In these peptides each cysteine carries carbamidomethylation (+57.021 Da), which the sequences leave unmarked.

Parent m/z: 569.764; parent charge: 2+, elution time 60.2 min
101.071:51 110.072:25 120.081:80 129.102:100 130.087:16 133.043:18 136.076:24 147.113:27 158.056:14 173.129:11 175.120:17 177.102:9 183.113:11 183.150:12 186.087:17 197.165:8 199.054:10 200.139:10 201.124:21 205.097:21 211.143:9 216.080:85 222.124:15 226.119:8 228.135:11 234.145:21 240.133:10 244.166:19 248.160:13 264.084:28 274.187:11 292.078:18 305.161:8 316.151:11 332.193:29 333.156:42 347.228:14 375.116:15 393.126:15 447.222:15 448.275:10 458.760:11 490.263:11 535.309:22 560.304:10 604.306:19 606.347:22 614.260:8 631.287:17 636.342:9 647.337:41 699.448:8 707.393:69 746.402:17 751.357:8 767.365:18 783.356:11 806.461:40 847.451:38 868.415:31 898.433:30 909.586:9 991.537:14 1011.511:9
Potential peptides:
1) CMTVSLDGQK: near certain
Elemental formula: C45H79N13O17S2
Observed mass: 1137.513 Da
Stretches of unproven order: C1-M2, G8-Q9
Annotated peaks:
101.071 51 imm(Q)
110.072 25 ?
120.081 80 ?
129.102 100 y1-H2O
130.087 16 y1-NH3
133.043 18 a1
136.076 24 ?
147.113 27 y1
158.056 14 ?
173.129 11 ?
175.120 17 ?
177.102 9 ?
183.113 11 ?
183.150 12 ?
186.087 17 ?
197.165 8 ?
199.054 10 ?
200.139 10 ?
201.124 21 ?
205.097 21 ?
211.143 9 ?
216.080 85 ?
222.124 15 ?
226.119 8 ?
228.135 11 ?
234.145 21 ?
240.133 10 ?
244.166 19 ?
248.160 13 ?
264.084 28 a2
274.187 11 ?
292.078 18 b2
305.161 8 ?
316.151 11 int SLD
332.193 29 y3
333.156 42 ?
347.228 14 ?
375.116 15 b3-H2O
393.126 15 b3
447.222 15 y4
448.275 10 ?
458.760 11 ?
490.263 11 ?
535.309 22 ?
560.304 10 y5
604.306 19 ?
606.347 22 ?
614.260 8 ?
631.287 17 ?
636.342 9 ?
647.337 41 y6
699.448 8 ?
707.393 69 ?
746.402 17 y7
751.357 8 ?
767.365 18 ?
783.356 11 ?
806.461 40 ?
847.451 38 y8
868.415 31 ?
898.433 30 ?
909.586 9 ?
991.537 14 ?
1011.511 9 ?
Likely also present: FGQVTASTLSK, 2+, precursor 569.81. Ions: b2 205.097, y2 234.145, b3 333.156, y3 347.228, y4 448.275, y5 535.309, b6 604.306, y6 606.347, y7 707.393, y8 806.461, y10 991.537

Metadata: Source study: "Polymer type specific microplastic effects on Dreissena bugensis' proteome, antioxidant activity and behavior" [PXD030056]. Species sampled: Dreissena rostriformis bugensis. Recorded for this sample: material: digestive gland. Protein digestion was performed with trypsin. For these measurements the instrument was Q Exactive HF-X.